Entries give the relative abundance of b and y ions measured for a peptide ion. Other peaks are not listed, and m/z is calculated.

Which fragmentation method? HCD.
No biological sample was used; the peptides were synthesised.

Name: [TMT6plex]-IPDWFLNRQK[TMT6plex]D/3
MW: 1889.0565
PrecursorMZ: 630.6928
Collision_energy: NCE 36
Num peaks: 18
343.254 56 b(1)
388.235 2 y(4)++
445.256 3 y(5)++
491.303 8 y(2)
501.798 3 y(6)++
555.334 51 b(3)
575.333 2 y(7)++
619.361 11 y(3)
636.359 5 b(8)++
668.372 100 y(8)++
700.388 1 b(9)++
725.886 3 y(9)++
741.413 12 b(4)
774.412 90 y(10)++
888.482 10 b(5)
1001.566 2 b(6)
1002.589 2 y(6)
1149.658 1 y(7)

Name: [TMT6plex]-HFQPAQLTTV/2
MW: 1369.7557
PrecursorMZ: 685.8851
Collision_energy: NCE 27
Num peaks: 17
219.134 20 y(2)
320.182 9 y(3)
367.229 5 b(1)
405.727 14 b(5)++
433.266 3 y(4)
469.756 100 b(6)++
514.298 6 b(2)
526.298 63 b(7)++
561.324 3 y(5)
576.822 26 b(8)++
627.346 5 b(9)++
642.356 55 b(3)
729.414 8 y(7)
810.446 17 b(5)
938.505 21 b(6)
1051.589 17 b(7)
1152.636 5 b(8)

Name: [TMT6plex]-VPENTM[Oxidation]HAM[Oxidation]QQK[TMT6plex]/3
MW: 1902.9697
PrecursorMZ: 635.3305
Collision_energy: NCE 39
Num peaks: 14
329.239 100 b(1)
376.276 59 y(1)
494.266 12 y(6)++
504.334 39 y(2)
527.763 18 b(7)++
555.334 27 b(3)
563.282 7 b(8)++
632.393 44 y(3)
669.377 24 b(4)
770.425 35 b(5)
779.428 15 y(4)
850.465 17 y(5)
917.460 25 b(6)
987.524 5 y(6)

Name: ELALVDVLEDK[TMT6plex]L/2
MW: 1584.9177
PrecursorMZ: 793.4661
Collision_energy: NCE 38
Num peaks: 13
132.102 6 y(1)
243.134 53 b(2)
314.171 100 b(3)
427.255 18 b(4)
489.360 78 y(2)
604.387 41 y(3)
641.350 10 b(6)
733.429 62 y(4)
846.513 77 y(5)
945.582 19 y(6)
1060.609 68 y(7)
1159.677 34 y(8)
1272.761 6 y(9)

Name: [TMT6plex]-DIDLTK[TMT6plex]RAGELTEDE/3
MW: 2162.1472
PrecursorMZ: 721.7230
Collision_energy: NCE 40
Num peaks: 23
148.060 33 y(1)
263.087 38 y(2)
345.197 77 b(1)
392.130 2 y(3)
458.281 16 b(2)
493.178 2 y(4)
572.853 16 b(6)++
573.308 100 b(3)
650.903 8 b(7)++
686.392 14 b(4)
688.865 3 y(10)++
714.932 3 b(9)++
739.388 2 y(11)++
779.454 11 b(10)++
787.440 8 b(5)
795.930 23 y(12)++
835.996 3 b(11)++
853.444 3 y(13)++
886.520 3 b(12)++
909.986 8 y(14)++
951.041 2 b(13)++
1008.554 2 b(14)++
1019.464 2 y(9)